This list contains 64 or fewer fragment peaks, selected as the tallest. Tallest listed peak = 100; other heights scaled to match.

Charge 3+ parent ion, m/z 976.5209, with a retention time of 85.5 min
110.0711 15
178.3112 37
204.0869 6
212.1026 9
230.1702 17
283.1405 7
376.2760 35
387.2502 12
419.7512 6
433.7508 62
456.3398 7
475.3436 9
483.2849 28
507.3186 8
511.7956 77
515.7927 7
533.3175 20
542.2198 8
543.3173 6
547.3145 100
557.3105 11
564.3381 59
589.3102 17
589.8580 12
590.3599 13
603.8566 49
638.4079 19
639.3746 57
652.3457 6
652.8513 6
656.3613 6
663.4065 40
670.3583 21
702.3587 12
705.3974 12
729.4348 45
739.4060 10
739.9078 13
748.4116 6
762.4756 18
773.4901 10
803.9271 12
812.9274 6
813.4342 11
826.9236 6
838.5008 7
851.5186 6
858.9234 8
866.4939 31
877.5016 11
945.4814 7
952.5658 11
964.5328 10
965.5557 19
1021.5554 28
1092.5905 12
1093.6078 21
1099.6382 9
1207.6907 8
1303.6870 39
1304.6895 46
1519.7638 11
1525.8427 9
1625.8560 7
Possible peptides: {"(+229.16)-LISGEHVGALAMSEPNAGSDVVGMK(+229.16)": "secure"}
Chemical formula: C120[13C]8H213N31[15N]2O40S2
Calculated mass: 2926.5298 Da
Order not shown by the fragments: L1-I2, S3-E5, P15-N16
Assignments: 376.2760 (y(1)), 507.3186 (y(2)), 564.3381 (y(3)), 663.4065 (y(4)), 762.4756 (y(5)), 877.5016 (y(6)), 964.5328 (y(7)), 1021.5554 (y(8)), 1092.5905 (y(9)), 1303.6870 (y(11)), 652.3457 (y(11)++), 1519.7638 (y(13)), 456.3398 (b(2)), 729.4348 (b(5)), 866.4939 (b(6)), 433.7508 (b(6)++), 965.5557 (b(7)), 483.2849 (b(7)++), 511.7956 (b(8)++), 547.3145 (b(9)++), 603.8566 (b(10)++), 639.3746 (b(11)++), 748.4116 (b(13)++), 812.9274 (b(14)++), 739.4060 (b(13)-H2O++), 803.9271 (b(14)-H2O++), 945.4814 (b(17)-NH3++), 838.5008 (a(6)), 212.1026 (internal PN), 283.1405 (internal PNA), 542.2198 (internal PNAGSD), 110.0711 (immonium H), 230.1702 (intact tag), 652.8513 (y(11)++ 13C), 739.9078 (b(13)-H2O++ 13C), 813.4342 (b(14)++ 13C), 1304.6895 (y(11) 13C)
Probable co-eluting peptide: (+229.16)-AK(+229.16)DC(+57.02)PM(+15.99)PEPSELFTNVYVK(+229.16), 3+, precursor 976.86. Ions: 475.3436 (y(2)), 638.4079 (y(3)), 773.4901 (b(3)), 851.5186 (y(5)), 952.5658 (y(6)), 1099.6382 (y(7)), 1525.8427 (y(11))

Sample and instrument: Sample: Arabidopsis thaliana. Sample details: strain: Col-4; material: seedlings; genotype: wild type; medium: half-strength Murashige and Skoog, 1% sucrose, agar; fraction: 5. The protease used was trypsin. Data were collected with HCD fragmentation on Orbitrap Fusion Lumos.